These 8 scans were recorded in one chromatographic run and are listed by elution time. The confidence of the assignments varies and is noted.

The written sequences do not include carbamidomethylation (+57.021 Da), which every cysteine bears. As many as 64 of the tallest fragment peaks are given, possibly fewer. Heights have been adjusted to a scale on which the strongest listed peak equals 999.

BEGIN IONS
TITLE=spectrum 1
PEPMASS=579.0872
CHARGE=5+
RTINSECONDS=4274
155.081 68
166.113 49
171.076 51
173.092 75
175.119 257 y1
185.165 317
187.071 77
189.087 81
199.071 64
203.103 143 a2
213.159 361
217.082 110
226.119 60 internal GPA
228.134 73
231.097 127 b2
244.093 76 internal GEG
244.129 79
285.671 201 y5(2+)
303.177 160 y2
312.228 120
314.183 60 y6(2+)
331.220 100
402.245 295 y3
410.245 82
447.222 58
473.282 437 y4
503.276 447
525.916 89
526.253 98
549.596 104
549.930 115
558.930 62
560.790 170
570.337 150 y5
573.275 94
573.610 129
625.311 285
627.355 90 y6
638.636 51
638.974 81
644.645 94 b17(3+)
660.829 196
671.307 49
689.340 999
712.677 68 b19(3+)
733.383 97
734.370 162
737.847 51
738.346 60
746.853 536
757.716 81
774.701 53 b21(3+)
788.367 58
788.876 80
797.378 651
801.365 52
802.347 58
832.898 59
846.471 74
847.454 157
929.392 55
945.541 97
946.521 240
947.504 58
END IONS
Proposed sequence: TEEGKIYQRPFGGHTTEFGEGPAVQR
Match probability: 0.90
Other candidates: none close
Molecular formula: C127H191N37O41
Mass error: -0.1 ppm
Matched intensity: 24%
Protein's organism: Ruegeria pomeroyi

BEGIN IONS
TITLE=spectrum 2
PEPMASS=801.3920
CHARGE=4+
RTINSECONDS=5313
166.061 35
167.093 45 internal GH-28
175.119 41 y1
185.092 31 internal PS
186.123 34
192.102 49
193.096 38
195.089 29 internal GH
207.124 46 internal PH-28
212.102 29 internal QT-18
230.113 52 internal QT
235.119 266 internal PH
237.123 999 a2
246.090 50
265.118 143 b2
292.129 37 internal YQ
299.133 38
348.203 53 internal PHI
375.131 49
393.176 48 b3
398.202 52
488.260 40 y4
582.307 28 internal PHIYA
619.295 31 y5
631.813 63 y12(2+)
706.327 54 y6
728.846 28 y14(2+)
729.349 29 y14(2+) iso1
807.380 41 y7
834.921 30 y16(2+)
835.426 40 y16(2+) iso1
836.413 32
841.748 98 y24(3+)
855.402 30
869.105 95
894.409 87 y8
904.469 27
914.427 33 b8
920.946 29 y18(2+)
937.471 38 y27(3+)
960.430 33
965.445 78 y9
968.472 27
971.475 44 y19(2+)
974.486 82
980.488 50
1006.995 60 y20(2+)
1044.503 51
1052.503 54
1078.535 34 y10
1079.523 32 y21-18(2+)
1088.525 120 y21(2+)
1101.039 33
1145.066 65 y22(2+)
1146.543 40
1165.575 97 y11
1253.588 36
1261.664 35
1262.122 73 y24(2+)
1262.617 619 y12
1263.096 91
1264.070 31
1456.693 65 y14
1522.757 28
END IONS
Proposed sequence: TYQTSVPHIYATGDVIGHPSLASTSMQQGR
Match probability: 0.99
Other candidates: none close
Molecular formula: C138H216N40O46S
Mass error: -3.9 ppm
Matched intensity: 77%
Protein's organism: Ruegeria pomeroyi

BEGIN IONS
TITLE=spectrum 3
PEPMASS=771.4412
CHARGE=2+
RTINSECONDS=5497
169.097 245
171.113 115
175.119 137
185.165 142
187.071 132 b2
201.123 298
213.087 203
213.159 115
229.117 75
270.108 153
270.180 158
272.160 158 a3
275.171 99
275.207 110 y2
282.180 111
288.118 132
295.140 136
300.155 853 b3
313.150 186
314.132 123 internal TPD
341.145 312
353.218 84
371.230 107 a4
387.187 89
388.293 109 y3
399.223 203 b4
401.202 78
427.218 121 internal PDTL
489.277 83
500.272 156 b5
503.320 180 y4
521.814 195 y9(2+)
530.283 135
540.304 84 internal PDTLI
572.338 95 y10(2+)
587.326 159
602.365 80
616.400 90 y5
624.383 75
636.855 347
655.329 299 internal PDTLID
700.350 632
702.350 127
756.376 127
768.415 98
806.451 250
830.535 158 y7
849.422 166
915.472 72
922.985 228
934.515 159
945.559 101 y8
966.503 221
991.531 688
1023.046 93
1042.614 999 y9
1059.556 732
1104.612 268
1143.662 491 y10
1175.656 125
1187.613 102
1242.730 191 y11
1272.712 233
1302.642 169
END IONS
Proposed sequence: ADIVTPDTLIDIKK
Match probability: 0.99
Other candidates: none close
Molecular formula: C69H120N16O23
Mass error: -2.2 ppm
Matched intensity: 38%
Protein's organism: Ruegeria pomeroyi
Probably co-isolated: AAEPALGQGFITAAAR, charge 2, m/z 772.41; its peaks: 175.119 (y1); 489.277 (y5); 602.365 (y6); 806.451 (y8); 934.515 (y9); 991.531 (y10); 1104.612 (y11); 1175.656 (y12); 1272.712 (y13)

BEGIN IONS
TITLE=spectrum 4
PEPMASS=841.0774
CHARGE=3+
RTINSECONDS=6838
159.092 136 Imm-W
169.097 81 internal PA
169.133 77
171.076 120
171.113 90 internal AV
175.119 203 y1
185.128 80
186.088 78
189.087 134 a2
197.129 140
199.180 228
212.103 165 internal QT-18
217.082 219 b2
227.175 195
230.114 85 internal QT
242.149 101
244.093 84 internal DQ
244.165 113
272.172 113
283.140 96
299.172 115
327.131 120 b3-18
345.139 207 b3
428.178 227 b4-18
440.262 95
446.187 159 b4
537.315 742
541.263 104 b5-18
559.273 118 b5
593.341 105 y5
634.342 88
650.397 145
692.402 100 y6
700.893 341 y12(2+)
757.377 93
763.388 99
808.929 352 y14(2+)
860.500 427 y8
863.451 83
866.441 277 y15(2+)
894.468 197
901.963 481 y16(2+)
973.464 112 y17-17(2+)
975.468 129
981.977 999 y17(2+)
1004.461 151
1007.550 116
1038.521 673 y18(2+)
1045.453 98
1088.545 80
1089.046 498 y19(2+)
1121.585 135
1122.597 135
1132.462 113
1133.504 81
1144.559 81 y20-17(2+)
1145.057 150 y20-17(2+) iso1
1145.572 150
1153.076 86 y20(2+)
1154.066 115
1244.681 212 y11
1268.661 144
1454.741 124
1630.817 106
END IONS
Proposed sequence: TDQTLCADTDRPTWPAVLTGFR
Match probability: 0.99
Other candidates: none close
Molecular formula: C109H169N31O36S
Mass error: +1.4 ppm
Matched intensity: 60%
Protein's organism: Ruegeria pomeroyi
Probably co-isolated: ILGQFNLEDIPPAPR, charge 2, m/z 840.46; its peaks: 227.175 (b2); 272.172 (y2); 440.262 (y4); 537.315 (y5); 650.397 (y6); 894.468 (y8); 1007.550 (y9); 1268.661 (y11)

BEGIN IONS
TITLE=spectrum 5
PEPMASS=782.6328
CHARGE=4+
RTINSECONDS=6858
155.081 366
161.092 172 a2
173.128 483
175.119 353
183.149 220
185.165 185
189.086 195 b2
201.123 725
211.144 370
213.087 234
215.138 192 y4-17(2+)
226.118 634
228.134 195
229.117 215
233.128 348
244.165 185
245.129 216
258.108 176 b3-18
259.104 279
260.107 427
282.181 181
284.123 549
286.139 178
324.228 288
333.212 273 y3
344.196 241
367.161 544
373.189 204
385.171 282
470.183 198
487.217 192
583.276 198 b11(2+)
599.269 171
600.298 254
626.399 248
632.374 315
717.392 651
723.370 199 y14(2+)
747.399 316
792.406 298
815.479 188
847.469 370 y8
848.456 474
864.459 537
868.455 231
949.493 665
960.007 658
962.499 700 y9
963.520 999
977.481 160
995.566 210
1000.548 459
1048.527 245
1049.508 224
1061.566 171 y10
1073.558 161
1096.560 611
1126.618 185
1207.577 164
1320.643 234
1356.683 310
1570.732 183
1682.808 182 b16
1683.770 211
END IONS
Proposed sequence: STSSPDIYTRGEAFGIPGETVDGMNVLSVK
Match probability: 0.60
Other candidates: none close

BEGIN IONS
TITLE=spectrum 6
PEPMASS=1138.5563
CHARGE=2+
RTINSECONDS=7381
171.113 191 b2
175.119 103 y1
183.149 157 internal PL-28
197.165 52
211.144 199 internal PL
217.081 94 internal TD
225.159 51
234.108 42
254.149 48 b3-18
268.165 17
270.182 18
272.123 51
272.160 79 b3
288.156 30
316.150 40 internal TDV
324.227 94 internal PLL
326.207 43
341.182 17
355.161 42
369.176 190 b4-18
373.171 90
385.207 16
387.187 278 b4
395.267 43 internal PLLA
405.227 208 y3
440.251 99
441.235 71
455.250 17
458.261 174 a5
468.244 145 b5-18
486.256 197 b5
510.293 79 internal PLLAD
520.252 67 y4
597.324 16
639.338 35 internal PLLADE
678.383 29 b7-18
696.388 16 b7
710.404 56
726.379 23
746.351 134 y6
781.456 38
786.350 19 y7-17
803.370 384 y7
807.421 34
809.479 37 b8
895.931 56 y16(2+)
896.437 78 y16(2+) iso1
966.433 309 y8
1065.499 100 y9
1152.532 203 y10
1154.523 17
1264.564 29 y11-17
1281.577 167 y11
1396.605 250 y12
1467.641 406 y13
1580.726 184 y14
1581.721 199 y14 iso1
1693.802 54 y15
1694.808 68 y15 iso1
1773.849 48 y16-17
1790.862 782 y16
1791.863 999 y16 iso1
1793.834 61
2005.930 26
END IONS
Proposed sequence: GLTDVPLLADESVYGPEDMVR
Match probability: 0.99
Other candidates: none close
Molecular formula: C99H158N24O35S
Mass error: -2.7 ppm
Matched intensity: 88%
Protein's organism: Ruegeria pomeroyi

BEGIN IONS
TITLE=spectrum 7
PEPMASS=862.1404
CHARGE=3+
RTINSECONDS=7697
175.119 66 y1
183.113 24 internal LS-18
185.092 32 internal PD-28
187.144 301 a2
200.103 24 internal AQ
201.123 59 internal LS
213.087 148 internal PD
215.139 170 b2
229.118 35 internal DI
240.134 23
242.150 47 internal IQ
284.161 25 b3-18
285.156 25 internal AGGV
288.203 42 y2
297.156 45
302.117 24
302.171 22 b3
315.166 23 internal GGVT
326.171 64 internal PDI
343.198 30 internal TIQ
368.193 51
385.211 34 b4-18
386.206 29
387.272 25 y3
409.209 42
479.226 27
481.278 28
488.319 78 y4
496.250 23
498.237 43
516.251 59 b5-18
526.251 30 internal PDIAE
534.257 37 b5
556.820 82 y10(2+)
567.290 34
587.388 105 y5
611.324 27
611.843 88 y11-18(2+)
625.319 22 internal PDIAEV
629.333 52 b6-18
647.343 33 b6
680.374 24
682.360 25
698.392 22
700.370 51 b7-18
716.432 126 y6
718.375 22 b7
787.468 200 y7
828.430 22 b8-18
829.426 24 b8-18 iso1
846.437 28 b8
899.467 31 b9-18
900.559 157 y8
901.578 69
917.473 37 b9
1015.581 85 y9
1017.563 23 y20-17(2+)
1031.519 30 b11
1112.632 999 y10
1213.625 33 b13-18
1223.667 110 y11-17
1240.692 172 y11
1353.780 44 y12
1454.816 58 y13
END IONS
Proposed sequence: TLSTMLAQAGGVTIQPDIAEVTVIR
Match probability: 0.99
Other candidates: none close
Molecular formula: C112H194N30O37S
Mass error: +2.0 ppm
Matched intensity: 88%
Protein's organism: Ruegeria pomeroyi

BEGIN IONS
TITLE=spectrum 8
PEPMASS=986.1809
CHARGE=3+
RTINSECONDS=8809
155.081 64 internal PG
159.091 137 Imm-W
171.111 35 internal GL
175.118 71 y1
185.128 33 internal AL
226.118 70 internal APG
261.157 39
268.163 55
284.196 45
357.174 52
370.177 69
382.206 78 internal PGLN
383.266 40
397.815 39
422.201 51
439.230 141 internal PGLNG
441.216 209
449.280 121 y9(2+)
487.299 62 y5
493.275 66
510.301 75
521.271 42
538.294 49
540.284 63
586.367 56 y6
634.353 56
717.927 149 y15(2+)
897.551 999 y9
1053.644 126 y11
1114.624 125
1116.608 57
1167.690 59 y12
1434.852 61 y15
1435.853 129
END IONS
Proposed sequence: FALDGLDFDGVDWAPGLNGVPTLVGALAR
Match probability: 0.90
Other candidates: none close
Molecular formula: C136H206N34O40
Mass error: +2.6 ppm
Matched intensity: 64%
Protein's organism: Ruegeria pomeroyi

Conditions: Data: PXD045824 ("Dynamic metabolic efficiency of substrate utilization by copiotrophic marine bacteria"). Organisms in this study: Alteromonas macleodii and Ruegeria pomeroyi DSS-3. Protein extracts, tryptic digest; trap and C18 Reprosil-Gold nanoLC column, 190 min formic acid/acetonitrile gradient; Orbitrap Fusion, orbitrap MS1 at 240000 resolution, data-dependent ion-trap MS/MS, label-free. The proteins were cleaved with trypsin. The mass spectrometer used for acquisition was Orbitrap Fusion.